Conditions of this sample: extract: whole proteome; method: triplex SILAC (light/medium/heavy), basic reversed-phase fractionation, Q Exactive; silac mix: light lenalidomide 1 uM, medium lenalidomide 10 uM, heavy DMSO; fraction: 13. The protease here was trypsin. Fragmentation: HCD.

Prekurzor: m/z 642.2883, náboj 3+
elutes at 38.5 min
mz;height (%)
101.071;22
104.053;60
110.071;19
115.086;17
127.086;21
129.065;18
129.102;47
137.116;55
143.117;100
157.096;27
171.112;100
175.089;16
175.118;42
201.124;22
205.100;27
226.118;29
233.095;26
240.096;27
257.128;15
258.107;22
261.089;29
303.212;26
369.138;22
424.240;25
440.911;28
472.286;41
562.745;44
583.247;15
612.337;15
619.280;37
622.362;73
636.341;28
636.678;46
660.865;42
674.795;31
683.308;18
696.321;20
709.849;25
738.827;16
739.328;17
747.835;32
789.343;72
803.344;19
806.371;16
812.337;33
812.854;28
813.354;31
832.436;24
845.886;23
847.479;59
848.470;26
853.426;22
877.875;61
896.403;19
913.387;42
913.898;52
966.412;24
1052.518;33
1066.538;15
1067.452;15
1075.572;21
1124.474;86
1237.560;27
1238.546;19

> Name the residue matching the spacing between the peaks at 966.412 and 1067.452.
Taking the difference yields 101.040, in agreement with threonine (T), residue mass 101.048.

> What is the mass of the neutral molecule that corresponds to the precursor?
In daltons, 1923.843, from (m/z − 1.00728) × 3.

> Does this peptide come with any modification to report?
Yes. Modification list: carbamidomethylation on C10.

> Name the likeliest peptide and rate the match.
VAMEEQLGTC[Carbamidomethyl]QDMEKR 99%

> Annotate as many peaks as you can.
b2 (171.112); a2 (143.117); y9 (1124.474); y6-NH3 (789.343); y14^2+ (877.875); imm(M) (104.053); y9^2+ (562.745); y15^2+ (913.387); y1 (175.118); y10^2+ (619.280); y12^2+ (747.835); y11-NH3^2+ (674.795); internal ME (261.089); y10 (1237.560); internal EQ-H2O (240.096); y2 (303.212); internal ME-CO (233.095); y7 (966.412); imm(Q) (101.071); internal EQ (258.107); y13-H2O^2+ (803.344); y11^2+ (683.308); y12-NH3^2+ (739.328); y6 (806.371); y12-H2O^2+ (738.827); y8 (1067.452)

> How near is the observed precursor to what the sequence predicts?
Theoretical m/z = 642.2902, thus error = -3.0 ppm.

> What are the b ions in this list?
b2.

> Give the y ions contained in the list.
y1, y2, y6, y7, y8, y9, y10, y11, y12, y14 and y15.